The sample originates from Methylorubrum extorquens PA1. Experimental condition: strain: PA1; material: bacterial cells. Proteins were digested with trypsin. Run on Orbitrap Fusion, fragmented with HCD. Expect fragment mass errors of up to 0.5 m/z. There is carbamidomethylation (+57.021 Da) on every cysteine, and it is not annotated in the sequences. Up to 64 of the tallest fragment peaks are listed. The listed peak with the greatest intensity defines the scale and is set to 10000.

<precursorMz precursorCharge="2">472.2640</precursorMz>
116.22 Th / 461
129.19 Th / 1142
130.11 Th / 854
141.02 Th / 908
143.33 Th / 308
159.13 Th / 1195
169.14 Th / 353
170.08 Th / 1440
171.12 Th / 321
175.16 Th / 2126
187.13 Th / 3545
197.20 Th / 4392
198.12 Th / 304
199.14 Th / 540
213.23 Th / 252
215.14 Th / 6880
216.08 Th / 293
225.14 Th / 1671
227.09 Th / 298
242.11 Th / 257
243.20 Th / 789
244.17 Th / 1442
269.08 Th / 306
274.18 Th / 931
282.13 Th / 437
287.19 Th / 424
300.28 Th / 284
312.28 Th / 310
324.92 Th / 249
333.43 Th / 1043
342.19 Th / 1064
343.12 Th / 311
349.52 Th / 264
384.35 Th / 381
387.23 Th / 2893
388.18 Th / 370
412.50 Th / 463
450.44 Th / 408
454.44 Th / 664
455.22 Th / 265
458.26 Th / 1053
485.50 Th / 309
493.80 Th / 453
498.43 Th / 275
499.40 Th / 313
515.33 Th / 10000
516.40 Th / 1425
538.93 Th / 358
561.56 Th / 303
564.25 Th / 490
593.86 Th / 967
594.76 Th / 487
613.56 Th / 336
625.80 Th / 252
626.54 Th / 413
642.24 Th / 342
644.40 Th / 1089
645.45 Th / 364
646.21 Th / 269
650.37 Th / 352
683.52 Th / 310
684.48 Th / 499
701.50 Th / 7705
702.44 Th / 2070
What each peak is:
  515.33 y5+
  701.50 y7+
  215.14 a2+
  387.23 y3+
  175.16 y1+
  702.44 y7+ isotope
  225.14 b2-H2O+
  516.40 y5+ isotope
  644.40 y6+
  342.19 y7-H2O++
  458.26 y4+
  274.18 y2+
  243.20 b2+
  282.13 b3-H2O+
  388.18 y3+ isotope
  645.45 y6+ isotope
  300.28 b3+
Proposed peptide: EIGEGALVR
Chance of being right: 0.99
Other candidates: none found
Modifications: none
Precursor error: +0.0 ppm
Neutral mass: 942.513 Da